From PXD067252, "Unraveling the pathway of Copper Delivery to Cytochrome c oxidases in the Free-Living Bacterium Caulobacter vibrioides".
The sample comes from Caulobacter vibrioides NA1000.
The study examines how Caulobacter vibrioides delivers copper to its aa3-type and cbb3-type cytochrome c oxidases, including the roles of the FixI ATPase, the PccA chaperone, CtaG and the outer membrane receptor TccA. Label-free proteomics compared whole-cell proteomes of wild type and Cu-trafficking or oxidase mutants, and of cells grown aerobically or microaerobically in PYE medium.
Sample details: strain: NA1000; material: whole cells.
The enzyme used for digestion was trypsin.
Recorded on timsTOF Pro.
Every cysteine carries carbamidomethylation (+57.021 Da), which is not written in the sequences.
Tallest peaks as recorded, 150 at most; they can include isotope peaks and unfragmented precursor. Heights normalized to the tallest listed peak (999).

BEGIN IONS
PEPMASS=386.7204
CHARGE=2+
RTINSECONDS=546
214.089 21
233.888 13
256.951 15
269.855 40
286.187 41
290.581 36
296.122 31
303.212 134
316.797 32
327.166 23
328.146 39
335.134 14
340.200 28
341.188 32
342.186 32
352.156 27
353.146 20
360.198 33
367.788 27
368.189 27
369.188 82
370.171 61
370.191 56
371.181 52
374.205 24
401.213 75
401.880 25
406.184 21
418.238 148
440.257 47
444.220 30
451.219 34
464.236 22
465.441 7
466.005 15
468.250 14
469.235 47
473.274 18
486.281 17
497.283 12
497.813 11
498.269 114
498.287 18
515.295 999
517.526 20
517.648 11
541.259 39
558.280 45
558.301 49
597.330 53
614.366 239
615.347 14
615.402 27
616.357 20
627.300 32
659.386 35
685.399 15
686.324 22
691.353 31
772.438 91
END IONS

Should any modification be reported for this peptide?
No, none.

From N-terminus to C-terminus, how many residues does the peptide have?
7 residues in total.

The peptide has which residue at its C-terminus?
Lysine, written K.

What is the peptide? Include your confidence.
#1 SAVPDRK - 0.99

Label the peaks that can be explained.
286.19 [y2-17], 303.21 [y2], 369.19 [internal-PDR], 401.21 [y3-17], 418.24 [y3], 497.28 [y4-18], 498.27 [y4-17], 515.30 [y4], 597.33 [y5-17], 614.37 [y5], 685.40 [y6]